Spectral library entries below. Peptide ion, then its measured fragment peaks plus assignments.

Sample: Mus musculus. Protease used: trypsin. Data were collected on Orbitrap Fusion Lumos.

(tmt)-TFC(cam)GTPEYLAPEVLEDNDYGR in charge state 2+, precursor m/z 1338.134
(136.076 252) [imm Y]
(158.093 182) [y1-17]
(175.119 311) [y1]
(176.160 134)
(178.303 181)
(199.108 140) [int TP]
(205.423 127)
(215.114 174) [y2-17]
(227.103 533) [int PE]
(230.171 545) [cleaved tag]
(287.192 154)
(303.224 153) [a1]
(310.200 118)
(326.171 293) [int PEV]
(331.219 682) [b1]
(374.962 126)
(390.167 251) [int PEY]
(395.204 1000) [y3]
(411.560 127)
(448.995 143)
(450.292 207) [a2]
(453.333 139)
(478.286 185) [b2]
(572.302 127)
(591.938 114)
(610.323 417) [a3]
(624.274 791) [y5]
(638.319 185) [b3]
(692.323 115)
(695.340 209) [b4]
(720.089 124)
(732.638 141)
(768.392 329) [a5]
(778.370 157) [b5-18]
(796.388 385) [b5]
(912.399 116)
(1022.481 299) [b7]
(1186.550 149)
(1306.589 277) [y11]
(1441.666 134)
Confidence in the match: 99%

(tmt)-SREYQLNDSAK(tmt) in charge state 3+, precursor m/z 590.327
(136.076 597) [imm Y]
(230.171 1000) [cleaved tag]
(237.156 137) [b2^2]
(248.181 162)
(287.680 267)
(301.677 134) [b3^2]
(376.276 742) [y1]
(433.241 532)
(447.238 481) [b5^2]
(447.313 553) [y2]
(456.277 186) [b2-17]
(489.783 312)
(534.346 953) [y3]
(557.325 158)
(558.346 305)
(560.802 242) [b7^2]
(582.322 167)
(584.651 115) [parent-17^3]
(585.320 758) [b3-17]
(609.802 135) [b8-17^2]
(618.315 855) [b8^2]
(649.373 436) [y4]
(661.832 124) [b9^2]
(720.387 113)
(748.384 478) [b4-17]
(763.415 447) [y5]
(765.410 189) [b4]
(797.910 135)
(798.412 152)
(805.921 256)
(806.922 264)
(807.426 396)
(807.926 457)
(848.447 111)
(865.474 127) [a5]
(876.442 367) [b5-17]
(876.500 165) [y6]
(893.469 262) [b5]
(978.558 121)
(1235.622 215) [b8]
Confidence in the match: 99%

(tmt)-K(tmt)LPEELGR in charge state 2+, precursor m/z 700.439
(155.126 91)
(158.093 132) [y1-17]
(175.119 549) [y1]
(176.160 104)
(215.114 93) [y2-17]
(230.171 923) [cleaved tag]
(232.141 100) [y2]
(248.181 118)
(336.763 100)
(345.225 509) [y3]
(350.760 117)
(356.146 199) [int PEE]
(376.277 93)
(449.811 92)
(463.808 158) [b4^2]
(469.230 98) [int LPEE]
(474.268 379) [y4]
(514.333 185)
(528.330 497) [b5^2]
(542.388 109)
(546.396 98)
(559.435 163) [a1]
(570.875 106)
(584.872 172) [b6^2]
(587.430 604) [b1]
(622.386 136)
(670.423 178)
(672.520 125) [a2]
(691.926 287) [parent-17^2]
(813.449 197) [y7]
(926.610 157) [b4]
(1055.653 166) [b5]
(1170.707 171)
(1224.720 189)
(1225.724 234)
(1227.730 199)
(1241.745 606)
(1242.746 1000)
(1244.755 713)
(1245.754 748)
Confidence in the match: 99%